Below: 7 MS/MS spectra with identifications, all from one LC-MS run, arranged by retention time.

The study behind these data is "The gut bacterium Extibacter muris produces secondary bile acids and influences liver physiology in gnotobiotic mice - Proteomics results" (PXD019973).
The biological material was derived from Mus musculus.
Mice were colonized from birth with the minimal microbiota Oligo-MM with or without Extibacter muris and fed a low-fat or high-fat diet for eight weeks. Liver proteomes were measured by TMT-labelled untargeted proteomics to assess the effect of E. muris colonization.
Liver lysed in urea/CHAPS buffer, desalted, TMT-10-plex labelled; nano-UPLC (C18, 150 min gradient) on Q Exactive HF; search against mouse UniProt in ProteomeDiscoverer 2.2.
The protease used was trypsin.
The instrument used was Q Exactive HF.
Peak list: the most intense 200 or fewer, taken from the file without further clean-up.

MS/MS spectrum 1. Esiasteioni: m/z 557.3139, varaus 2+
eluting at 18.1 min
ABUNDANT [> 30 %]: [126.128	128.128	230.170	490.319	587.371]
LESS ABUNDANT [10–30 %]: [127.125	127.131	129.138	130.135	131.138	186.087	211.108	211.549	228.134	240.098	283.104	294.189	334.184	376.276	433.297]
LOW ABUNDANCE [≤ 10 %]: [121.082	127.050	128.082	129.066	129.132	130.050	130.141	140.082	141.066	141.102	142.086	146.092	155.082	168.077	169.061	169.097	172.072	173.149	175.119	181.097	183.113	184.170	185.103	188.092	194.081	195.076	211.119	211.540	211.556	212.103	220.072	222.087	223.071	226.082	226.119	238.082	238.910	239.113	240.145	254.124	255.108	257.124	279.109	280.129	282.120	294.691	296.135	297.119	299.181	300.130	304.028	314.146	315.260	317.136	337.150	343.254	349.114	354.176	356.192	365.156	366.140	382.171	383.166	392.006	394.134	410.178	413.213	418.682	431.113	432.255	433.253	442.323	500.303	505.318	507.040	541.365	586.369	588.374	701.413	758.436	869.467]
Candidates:
* VQQGNPGGK(tmt) (prob. 99%)
Modifications: a TMT 6/10/11-plex tag on K9 | Chemical formula: C44[13C]4H81N14[15N]O15 | Monoisotopic mass: 1112.6141 Da | Intensity explained: 70% | Backbone bonds with an ion: 7 of 8 | Neutral mass: 1112.613 Da
Fragment ions: 126.128 -> reporter ion; 127.125 -> reporter ion; 127.131 -> reporter ion; 128.128 -> reporter ion; 129.132 -> reporter ion; 129.138 -> reporter ion; 130.135 -> reporter ion; 130.141 -> reporter ion; 131.138 -> reporter ion; 155.082 -> int PG; 172.072 -> int GN; 186.087 -> int QG; 211.108 -> b2-NH3; 212.103 -> int NP; 228.134 -> b2; 230.170 -> cleaved tag; 257.124 -> int QQ; 294.189 -> y4++; 294.691 -> y4++ 13C; 300.130 -> int QGN; 314.146 -> int QQG; 356.192 -> b3; 376.276 -> y1; 413.213 -> b4; 433.297 -> y2; 490.319 -> y3; 587.371 -> y4; 588.374 -> y4 13C; 701.413 -> y5; 758.436 -> y6; 869.467 -> y7-NH3

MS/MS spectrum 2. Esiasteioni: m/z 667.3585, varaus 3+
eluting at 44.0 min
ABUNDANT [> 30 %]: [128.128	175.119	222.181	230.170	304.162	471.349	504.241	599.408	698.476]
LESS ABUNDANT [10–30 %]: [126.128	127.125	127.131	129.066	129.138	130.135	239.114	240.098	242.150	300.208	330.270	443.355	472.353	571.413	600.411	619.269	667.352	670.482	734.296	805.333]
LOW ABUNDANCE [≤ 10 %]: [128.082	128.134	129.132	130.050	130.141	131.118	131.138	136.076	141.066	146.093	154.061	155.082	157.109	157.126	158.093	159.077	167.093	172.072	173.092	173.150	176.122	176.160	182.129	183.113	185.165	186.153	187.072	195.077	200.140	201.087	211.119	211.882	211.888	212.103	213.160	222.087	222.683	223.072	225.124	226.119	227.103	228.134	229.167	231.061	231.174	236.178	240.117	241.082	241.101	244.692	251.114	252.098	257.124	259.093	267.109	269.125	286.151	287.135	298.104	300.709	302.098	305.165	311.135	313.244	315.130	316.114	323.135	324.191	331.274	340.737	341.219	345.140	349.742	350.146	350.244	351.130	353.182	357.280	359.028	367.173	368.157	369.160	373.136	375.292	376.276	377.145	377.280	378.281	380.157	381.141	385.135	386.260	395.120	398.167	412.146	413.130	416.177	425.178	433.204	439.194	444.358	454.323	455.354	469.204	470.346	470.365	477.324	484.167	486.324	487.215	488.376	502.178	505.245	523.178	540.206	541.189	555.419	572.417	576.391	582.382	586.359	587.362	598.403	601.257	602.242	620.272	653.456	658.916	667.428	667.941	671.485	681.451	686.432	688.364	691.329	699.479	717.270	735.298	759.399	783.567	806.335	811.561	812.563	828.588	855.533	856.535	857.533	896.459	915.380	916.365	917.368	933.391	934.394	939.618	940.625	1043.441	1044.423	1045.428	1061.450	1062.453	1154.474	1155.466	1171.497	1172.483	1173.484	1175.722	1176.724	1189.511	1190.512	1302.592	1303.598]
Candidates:
* K(tmt)IQVLQQQADDAEER (prob. 85%)
* (tmt)-KIQVLQQQADDAEER (prob. 10%)
Too few site-determining ions to place the modification firmly.
Modifications: a TMT 6/10/11-plex tag on K1 | Chemical formula: C81[13C]4H143N24[15N]O30 | Monoisotopic mass: 1999.0537 Da | Intensity explained: 76% | Backbone bonds with an ion: 13 of 14 | Neutral mass: 1999.054 Da
Fragment ions, taking the likeliest candidate: 126.128 -> reporter ion; 127.125 -> reporter ion; 127.131 -> reporter ion; 128.128 -> reporter ion; 128.134 -> reporter ion; 129.132 -> reporter ion; 129.138 -> reporter ion; 130.135 -> reporter ion; 130.141 -> reporter ion; 131.138 -> reporter ion; 157.109 -> y1-H2O; 158.093 -> y1-NH3; 159.077 -> int AD-CO; 173.092 -> int AE-CO; 175.119 -> y1; 176.122 -> y1 13C; 185.165 -> int VL-CO; 187.072 -> int AD; 200.140 -> int QV-CO; 201.087 -> int AE; 213.160 -> int VL; 228.134 -> int QV; 230.170 -> cleaved tag; 231.061 -> int DD; 231.174 -> cleaved tag 13C; 236.178 -> b2++; 241.082 -> int EE-H2O; 242.150 -> int IQ; 257.124 -> int QQ; 259.093 -> int EE; 286.151 -> y2-H2O; 287.135 -> y2-NH3; 298.104 -> int DAE-H2O; 300.208 -> b3++; 300.709 -> b3++ 13C; 302.098 -> int ADD; 304.162 -> y2; 305.165 -> y2 13C; 315.130 -> int QAD; 316.114 -> int DAE; 330.270 -> a1; 331.274 -> a1 13C; 340.737 -> b4-H2O++; 341.219 -> int IQV; 349.742 -> b4++; 350.244 -> b4++ 13C; 373.136 -> int ADDA; 416.177 -> y3-NH3; 433.204 -> y3; 443.355 -> a2; 444.358 -> a2 13C; 454.323 -> b2-NH3; 471.349 -> b2; 472.353 -> b2 13C; 487.215 -> y4-NH3; 504.241 -> y4; 505.245 -> y4 13C; 571.413 -> a3; 572.417 -> a3 13C; 582.382 -> b3-NH3; 599.408 -> b3; 600.411 -> b3 13C; 601.257 -> y5-H2O; 602.242 -> y5-NH3; 619.269 -> y5; 620.272 -> y5 13C; 670.482 -> a4; 671.485 -> a4 13C; 681.451 -> b4-NH3; 698.476 -> b4; 699.479 -> b4 13C; 717.270 -> y6-NH3; 734.296 -> y6; 735.298 -> y6 13C; 783.567 -> a5; 805.333 -> y7; 806.335 -> y7 13C; 811.561 -> b5; 812.563 -> b5 13C; 915.380 -> y8-H2O; 916.365 -> y8-NH3; 917.368 -> y8-NH3 13C; 933.391 -> y8; 934.394 -> y8 13C; 939.618 -> b6; 940.625 -> b6 13C; 1043.441 -> y9-H2O; 1044.423 -> y9-NH3; 1045.428 -> y9-NH3 13C; 1061.450 -> y9; 1062.453 -> y9 13C; 1171.497 -> y10-H2O; 1172.483 -> y10-NH3; 1173.484 -> y10-NH3 13C; 1189.511 -> y10; 1190.512 -> y10 13C; 1302.592 -> y11; 1303.598 -> y11 13C

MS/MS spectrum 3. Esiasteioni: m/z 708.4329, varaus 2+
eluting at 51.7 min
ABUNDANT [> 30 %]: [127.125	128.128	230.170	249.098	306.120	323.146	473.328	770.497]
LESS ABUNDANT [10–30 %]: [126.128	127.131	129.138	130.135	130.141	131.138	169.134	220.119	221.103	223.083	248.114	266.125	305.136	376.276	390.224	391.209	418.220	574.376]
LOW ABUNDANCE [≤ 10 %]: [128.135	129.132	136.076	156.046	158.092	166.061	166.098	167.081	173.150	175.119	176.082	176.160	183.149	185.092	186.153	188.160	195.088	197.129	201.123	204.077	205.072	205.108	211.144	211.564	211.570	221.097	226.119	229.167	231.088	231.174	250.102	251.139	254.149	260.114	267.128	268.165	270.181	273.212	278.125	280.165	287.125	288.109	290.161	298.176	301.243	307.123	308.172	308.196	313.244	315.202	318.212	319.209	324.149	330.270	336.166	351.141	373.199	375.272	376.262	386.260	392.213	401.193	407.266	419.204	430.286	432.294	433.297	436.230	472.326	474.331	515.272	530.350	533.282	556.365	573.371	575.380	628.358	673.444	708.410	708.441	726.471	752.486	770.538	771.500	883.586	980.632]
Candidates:
* QHGIPIPVTPK(tmt) (prob. 99%)
Modifications: a TMT 6/10/11-plex tag on K11 | Chemical formula: C63[13C]4H111N16[15N]O16 | Monoisotopic mass: 1414.8499 Da | Intensity explained: 80% | Backbone bonds with an ion: 9 of 10 | Neutral mass: 1414.851 Da
Fragment ions: 126.128 -> reporter ion; 127.125 -> reporter ion; 127.131 -> reporter ion; 128.128 -> reporter ion; 128.135 -> reporter ion; 129.132 -> reporter ion; 129.138 -> reporter ion; 130.135 -> reporter ion; 130.141 -> reporter ion; 131.138 -> reporter ion; 169.134 -> int PV-CO; 183.149 -> int IP-CO; 195.088 -> int HG; 197.129 -> int PV; 201.123 -> int VT; 211.144 -> int IP; 230.170 -> cleaved tag; 231.174 -> cleaved tag 13C; 248.114 -> b2-H2O; 249.098 -> b2-NH3; 250.102 -> b2-NH3 13C; 266.125 -> b2; 267.128 -> b2 13C; 268.165 -> int GIP; 280.165 -> int PVT-H2O; 298.176 -> int PVT; 305.136 -> b3-H2O; 306.120 -> b3-NH3; 307.123 -> b3-NH3 13C; 308.172 -> int HGI; 308.196 -> int PIP; 323.146 -> b3; 324.149 -> b3 13C; 376.276 -> y1; 407.266 -> int PIPV; 418.220 -> b4-H2O; 419.204 -> b4-NH3; 436.230 -> b4; 473.328 -> y2; 474.331 -> y2 13C; 515.272 -> b5-H2O; 533.282 -> b5; 556.365 -> y3-H2O; 574.376 -> y3; 575.380 -> y3 13C; 628.358 -> b6-H2O; 673.444 -> y4; 752.486 -> y5-H2O; 770.497 -> y5; 771.500 -> y5 13C; 883.586 -> y6; 980.632 -> y7

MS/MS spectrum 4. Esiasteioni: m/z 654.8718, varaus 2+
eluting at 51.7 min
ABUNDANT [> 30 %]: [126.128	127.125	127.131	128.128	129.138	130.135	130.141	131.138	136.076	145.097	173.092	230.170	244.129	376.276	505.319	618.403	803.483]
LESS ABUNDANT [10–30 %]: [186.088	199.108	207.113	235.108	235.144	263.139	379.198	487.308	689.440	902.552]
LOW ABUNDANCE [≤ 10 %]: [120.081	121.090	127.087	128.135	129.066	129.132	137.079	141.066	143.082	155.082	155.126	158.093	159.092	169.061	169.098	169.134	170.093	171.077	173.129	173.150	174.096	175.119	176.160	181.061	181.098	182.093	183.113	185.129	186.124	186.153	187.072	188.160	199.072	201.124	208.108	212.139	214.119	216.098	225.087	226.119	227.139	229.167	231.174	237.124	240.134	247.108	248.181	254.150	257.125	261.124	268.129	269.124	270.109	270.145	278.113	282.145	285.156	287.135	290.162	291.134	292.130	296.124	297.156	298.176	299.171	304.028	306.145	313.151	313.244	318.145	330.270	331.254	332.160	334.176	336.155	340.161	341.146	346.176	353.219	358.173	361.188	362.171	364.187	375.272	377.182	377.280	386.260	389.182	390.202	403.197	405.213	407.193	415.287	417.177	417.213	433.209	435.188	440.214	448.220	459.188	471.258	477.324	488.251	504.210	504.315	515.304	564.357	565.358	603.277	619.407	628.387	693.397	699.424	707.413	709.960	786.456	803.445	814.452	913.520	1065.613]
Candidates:
* TAAYVNAIEK(tmt) (prob. 99%)
Modifications: a TMT 6/10/11-plex tag on K10 | Chemical formula: C56[13C]4H98N13[15N]O18 | Monoisotopic mass: 1307.7288 Da | Intensity explained: 87% | Backbone bonds with an ion: 8 of 9 | Neutral mass: 1307.729 Da
Fragment ions: 126.128 -> reporter ion; 127.125 -> reporter ion; 127.131 -> reporter ion; 128.128 -> reporter ion; 128.135 -> reporter ion; 129.132 -> reporter ion; 129.138 -> reporter ion; 130.135 -> reporter ion; 130.141 -> reporter ion; 131.138 -> reporter ion; 136.076 -> immonium Y; 137.079 -> immonium Y 13C; 143.082 -> int AA; 145.097 -> a2; 155.082 -> b2-H2O; 158.093 -> int NA-CO; 173.092 -> b2; 174.096 -> b2 13C; 185.129 -> int AI; 186.088 -> int NA; 186.124 -> int VN-CO; 207.113 -> int AY-CO; 214.119 -> int VN; 226.119 -> b3-H2O; 230.170 -> cleaved tag; 231.174 -> cleaved tag 13C; 235.108 -> int AY; 235.144 -> int YV-CO; 244.129 -> b3; 263.139 -> int YV; 285.156 -> int VNA; 299.171 -> int NAI; 306.145 -> int AAY; 334.176 -> int AYV; 376.276 -> y1; 377.182 -> int YVN; 377.280 -> y1 13C; 379.198 -> a4; 389.182 -> b4-H2O; 405.213 -> int AAYV; 407.193 -> b4; 448.220 -> int AYVN; 487.308 -> y2-H2O; 488.251 -> b5-H2O; 505.319 -> y2; 603.277 -> b6-NH3; 618.403 -> y3; 619.407 -> y3 13C; 689.440 -> y4; 786.456 -> y5-NH3; 803.483 -> y5; 902.552 -> y6; 1065.613 -> y7

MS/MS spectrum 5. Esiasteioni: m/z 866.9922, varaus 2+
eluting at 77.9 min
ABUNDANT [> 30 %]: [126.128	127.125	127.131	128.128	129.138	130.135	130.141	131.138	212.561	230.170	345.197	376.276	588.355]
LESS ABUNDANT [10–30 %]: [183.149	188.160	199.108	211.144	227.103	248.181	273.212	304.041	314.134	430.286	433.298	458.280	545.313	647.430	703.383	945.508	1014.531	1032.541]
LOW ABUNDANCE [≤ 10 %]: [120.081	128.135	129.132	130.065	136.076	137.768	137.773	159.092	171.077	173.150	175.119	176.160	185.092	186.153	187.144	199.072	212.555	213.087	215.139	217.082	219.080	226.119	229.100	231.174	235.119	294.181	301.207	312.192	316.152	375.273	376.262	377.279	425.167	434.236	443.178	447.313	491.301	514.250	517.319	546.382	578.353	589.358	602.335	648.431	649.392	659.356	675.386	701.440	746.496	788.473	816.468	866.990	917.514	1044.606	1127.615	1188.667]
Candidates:
* (tmt)-DLSGTLESIPDK(tmt) (prob. 99%)
Modifications: a TMT 6/10/11-plex tag on the N-terminus and a TMT 6/10/11-plex tag on K12 | Chemical formula: C70[13C]8H131N15[15N]2O26 | Monoisotopic mass: 1731.9660 Da | Intensity explained: 78% | Backbone bonds with an ion: 11 of 11 | Neutral mass: 1731.970 Da
Fragment ions: 126.128 -> reporter ion; 127.125 -> reporter ion; 127.131 -> reporter ion; 128.128 -> reporter ion; 128.135 -> reporter ion; 129.132 -> reporter ion; 129.138 -> reporter ion; 130.135 -> reporter ion; 130.141 -> reporter ion; 131.138 -> reporter ion; 183.149 -> int IP-CO; 185.092 -> int PD-CO; 187.144 -> int TL-CO; 199.072 -> int ES-H2O; 211.144 -> int IP; 213.087 -> int PD; 215.139 -> int TL; 217.082 -> int ES; 230.170 -> cleaved tag; 231.174 -> cleaved tag 13C; 345.197 -> b1; 376.276 -> y1; 377.279 -> y1 13C; 430.286 -> a2; 458.280 -> b2; 491.301 -> y2; 517.319 -> a3; 545.313 -> b3; 588.355 -> y3; 589.358 -> y3 13C; 602.335 -> b4; 675.386 -> a5; 701.440 -> y4; 703.383 -> b5; 788.473 -> y5; 816.468 -> b6; 866.990 -> parent++; 917.514 -> y6; 945.508 -> b7; 1014.531 -> b8-H2O; 1032.541 -> b8; 1127.615 -> b9-H2O; 1188.667 -> y9

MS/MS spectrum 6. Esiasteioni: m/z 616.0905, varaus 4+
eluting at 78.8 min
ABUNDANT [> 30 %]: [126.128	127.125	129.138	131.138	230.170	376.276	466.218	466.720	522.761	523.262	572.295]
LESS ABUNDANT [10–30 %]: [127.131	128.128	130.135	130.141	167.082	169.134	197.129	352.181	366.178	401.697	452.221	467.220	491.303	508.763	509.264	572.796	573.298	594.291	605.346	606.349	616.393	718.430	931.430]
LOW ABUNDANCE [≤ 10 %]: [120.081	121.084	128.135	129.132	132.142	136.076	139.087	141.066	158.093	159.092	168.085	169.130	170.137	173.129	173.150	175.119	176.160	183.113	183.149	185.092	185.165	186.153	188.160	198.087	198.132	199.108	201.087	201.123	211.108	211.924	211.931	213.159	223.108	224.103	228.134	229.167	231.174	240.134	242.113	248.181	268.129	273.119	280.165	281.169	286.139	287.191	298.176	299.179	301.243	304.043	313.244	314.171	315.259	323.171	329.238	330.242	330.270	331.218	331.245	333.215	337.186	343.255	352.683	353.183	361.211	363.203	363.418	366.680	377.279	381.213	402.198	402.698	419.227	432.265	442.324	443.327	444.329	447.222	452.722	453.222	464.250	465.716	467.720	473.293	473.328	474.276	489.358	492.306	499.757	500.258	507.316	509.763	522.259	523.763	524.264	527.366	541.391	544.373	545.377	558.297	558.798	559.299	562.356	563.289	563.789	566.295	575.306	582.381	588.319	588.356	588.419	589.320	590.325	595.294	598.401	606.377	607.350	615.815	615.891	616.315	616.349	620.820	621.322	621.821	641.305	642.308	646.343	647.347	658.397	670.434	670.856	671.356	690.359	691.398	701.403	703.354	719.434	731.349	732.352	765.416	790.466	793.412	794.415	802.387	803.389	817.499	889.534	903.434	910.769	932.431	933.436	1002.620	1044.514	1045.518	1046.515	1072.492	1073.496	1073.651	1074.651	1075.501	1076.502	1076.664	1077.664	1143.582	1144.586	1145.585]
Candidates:
* (tmt)-GC(cam)FHAEIVPVTTTVLNDK(tmt) via the M+2 peak (prob. 99%)
Modifications: a TMT 6/10/11-plex tag on the N-terminus, carbamidomethylation on C2 and a TMT 6/10/11-plex tag on K18 | Chemical formula: C104[13C]8H181N25[15N]2O32S | Monoisotopic mass: 2458.3296 Da | Intensity explained: 75% | Backbone bonds with an ion: 14 of 17 | Neutral mass: 2460.333 Da (M+2 peak)
Fragment ions: 120.081 -> immonium F; 121.084 -> immonium F 13C; 126.128 -> reporter ion; 127.125 -> reporter ion; 127.131 -> reporter ion; 128.128 -> reporter ion; 128.135 -> reporter ion; 129.132 -> reporter ion; 129.138 -> reporter ion; 130.135 -> reporter ion; 130.141 -> reporter ion; 131.138 -> reporter ion; 132.142 -> reporter ion 13C; 169.134 -> int VP-CO; 170.137 -> int VP-CO 13C; 173.129 -> int VT-CO; 183.113 -> int VT-H2O; 185.165 -> int IV-CO; 197.129 -> int VP; 198.132 -> int VP 13C; 201.087 -> int AE; 201.123 -> int VT; 213.159 -> int IV; 228.134 -> int LN; 230.170 -> cleaved tag; 231.174 -> cleaved tag 13C; 280.165 -> int PVT-H2O; 281.169 -> int PVT-H2O 13C; 287.191 -> b1; 298.176 -> int PVT; 299.179 -> int PVT 13C; 314.171 -> int AEI; 366.178 -> b4++; 366.680 -> b4++ 13C; 376.276 -> y1; 377.279 -> y1 13C; 401.697 -> b5++; 402.198 -> b5++ 13C; 402.698 -> b5++ 13C2; 419.227 -> a2; 447.222 -> b2; 466.218 -> b6++; 466.720 -> b6++ 13C; 467.220 -> b6++ 13C2; 467.720 -> b6++ 13C3; 473.293 -> y2-H2O; 474.276 -> y2-NH3; 491.303 -> y2; 492.306 -> y2 13C; 522.761 -> b7++; 523.262 -> b7++ 13C; 523.763 -> b7++ 13C2; 524.264 -> b7++ 13C3; 563.289 -> b8-H2O++; 563.789 -> b8-H2O++ 13C; 566.295 -> a3; 572.295 -> b8++; 572.796 -> b8++ 13C; 573.298 -> b8++ 13C2; 588.319 -> y3-NH3; 589.320 -> y3-NH3 13C; 590.325 -> y3-NH3 13C2; 594.291 -> b3; 595.294 -> b3 13C; 605.346 -> y3; 606.349 -> y3 13C; 607.350 -> y3 13C2; 620.820 -> b9++; 621.322 -> b9++ 13C; 621.821 -> b9++ 13C2; 701.403 -> y4-NH3; 703.354 -> a4; 718.430 -> y4; 719.434 -> y4 13C; 731.349 -> b4; 732.352 -> b4 13C; 802.387 -> b5; 803.389 -> b5 13C; 817.499 -> y5; 903.434 -> a6; 931.430 -> b6; 932.431 -> b6 13C; 933.436 -> b6 13C2; 1044.514 -> b7; 1045.518 -> b7 13C; 1046.515 -> b7 13C2; 1143.582 -> b8; 1144.586 -> b8 13C; 1145.585 -> b8 13C2

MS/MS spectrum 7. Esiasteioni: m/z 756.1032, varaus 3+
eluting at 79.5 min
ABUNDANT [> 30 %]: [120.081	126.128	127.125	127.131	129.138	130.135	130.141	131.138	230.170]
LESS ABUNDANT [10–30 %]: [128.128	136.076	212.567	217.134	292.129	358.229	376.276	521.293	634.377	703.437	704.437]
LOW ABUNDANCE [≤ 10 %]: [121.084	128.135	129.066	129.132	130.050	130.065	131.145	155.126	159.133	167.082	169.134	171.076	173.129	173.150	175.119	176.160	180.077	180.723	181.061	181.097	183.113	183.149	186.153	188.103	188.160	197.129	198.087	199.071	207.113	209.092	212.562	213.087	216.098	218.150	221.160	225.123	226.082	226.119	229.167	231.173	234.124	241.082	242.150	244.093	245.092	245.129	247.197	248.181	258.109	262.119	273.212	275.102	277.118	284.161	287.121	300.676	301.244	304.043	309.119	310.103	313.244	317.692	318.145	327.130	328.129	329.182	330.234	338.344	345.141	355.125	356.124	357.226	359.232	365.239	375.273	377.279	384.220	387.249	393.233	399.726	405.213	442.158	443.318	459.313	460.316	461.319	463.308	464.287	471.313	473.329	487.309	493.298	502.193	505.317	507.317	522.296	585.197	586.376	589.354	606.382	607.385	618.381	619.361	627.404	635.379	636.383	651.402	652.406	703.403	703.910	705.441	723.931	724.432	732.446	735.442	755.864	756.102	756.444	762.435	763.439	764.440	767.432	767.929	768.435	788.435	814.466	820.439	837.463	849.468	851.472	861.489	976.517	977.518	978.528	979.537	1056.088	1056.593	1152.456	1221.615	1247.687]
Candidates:
* (tmt)-QLFSDK(tmt)LN(deam)EINEK(tmt) (prob. 99%)
Modifications: a TMT 6/10/11-plex tag on the N-terminus, a TMT 6/10/11-plex tag on K6, deamidation on N8 and a TMT 6/10/11-plex tag on K13 | Chemical formula: C93[13C]12H171N20[15N]3O31 | Monoisotopic mass: 2265.2825 Da | Intensity explained: 63% | Backbone bonds with an ion: 11 of 12 | Neutral mass: 2265.288 Da
Fragment ions: 120.081 -> immonium F; 121.084 -> immonium F 13C; 126.128 -> reporter ion; 127.125 -> reporter ion; 127.131 -> reporter ion; 128.128 -> reporter ion; 128.135 -> reporter ion; 129.132 -> reporter ion; 129.138 -> reporter ion; 130.135 -> reporter ion; 130.141 -> reporter ion; 131.138 -> reporter ion; 131.145 -> reporter ion; 230.170 -> cleaved tag; 231.173 -> cleaved tag 13C; 330.234 -> a1; 358.229 -> b1; 359.232 -> b1 13C; 376.276 -> y1; 377.279 -> y1 13C; 443.318 -> a2; 471.313 -> b2; 487.309 -> y2-H2O; 505.317 -> y2; 586.376 -> int DK(tmt)L; 589.354 -> b6++; 618.381 -> b3; 619.361 -> y3; 703.403 -> b8++; 703.910 -> b8++ 13C; 723.931 -> y8++; 724.432 -> y8++ 13C; 732.446 -> y4; 756.102 -> parent+++; 756.444 -> parent+++ 13C; 820.439 -> b5; 861.489 -> y5; 976.517 -> y6; 977.518 -> y6 13C; 978.528 -> y6 13C2; 979.537 -> y6 13C3